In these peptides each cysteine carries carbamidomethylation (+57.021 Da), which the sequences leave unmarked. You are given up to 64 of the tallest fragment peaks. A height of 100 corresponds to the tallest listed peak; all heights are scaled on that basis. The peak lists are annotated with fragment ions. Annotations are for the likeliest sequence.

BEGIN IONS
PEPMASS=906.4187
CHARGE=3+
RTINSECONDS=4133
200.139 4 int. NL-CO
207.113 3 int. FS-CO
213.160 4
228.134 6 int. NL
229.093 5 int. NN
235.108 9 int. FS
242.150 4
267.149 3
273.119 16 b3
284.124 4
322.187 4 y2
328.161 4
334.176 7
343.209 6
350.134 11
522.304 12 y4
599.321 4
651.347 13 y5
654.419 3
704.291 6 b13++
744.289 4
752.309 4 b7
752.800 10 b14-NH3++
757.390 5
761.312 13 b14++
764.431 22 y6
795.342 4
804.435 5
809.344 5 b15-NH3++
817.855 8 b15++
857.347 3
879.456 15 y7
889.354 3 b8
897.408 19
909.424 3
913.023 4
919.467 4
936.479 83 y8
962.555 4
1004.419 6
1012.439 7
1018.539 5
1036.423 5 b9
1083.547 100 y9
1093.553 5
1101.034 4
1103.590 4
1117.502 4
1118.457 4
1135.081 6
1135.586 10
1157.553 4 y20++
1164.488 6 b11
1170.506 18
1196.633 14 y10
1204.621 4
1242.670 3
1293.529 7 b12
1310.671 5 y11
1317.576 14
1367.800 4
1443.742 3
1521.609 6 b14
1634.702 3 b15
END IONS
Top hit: TGNMNFSHFGAENNLFGDLESLFR 99%
Chemical formula: C120H173N33O38S | Monoisotopic mass: 2716.2340 Da | Error: +0.1 ppm | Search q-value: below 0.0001 | Protein: Phosphoribulokinase, plasmid (cfxP, P19924)

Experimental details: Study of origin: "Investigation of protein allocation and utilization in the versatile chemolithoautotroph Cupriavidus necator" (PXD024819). The origin of the sample is Cupriavidus necator H16. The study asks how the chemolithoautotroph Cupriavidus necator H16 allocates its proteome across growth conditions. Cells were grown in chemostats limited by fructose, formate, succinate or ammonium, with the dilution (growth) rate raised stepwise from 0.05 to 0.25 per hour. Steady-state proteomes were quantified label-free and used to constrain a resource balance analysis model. The enzyme used for digestion was trypsin. Acquired on Q Exactive HF with HCD.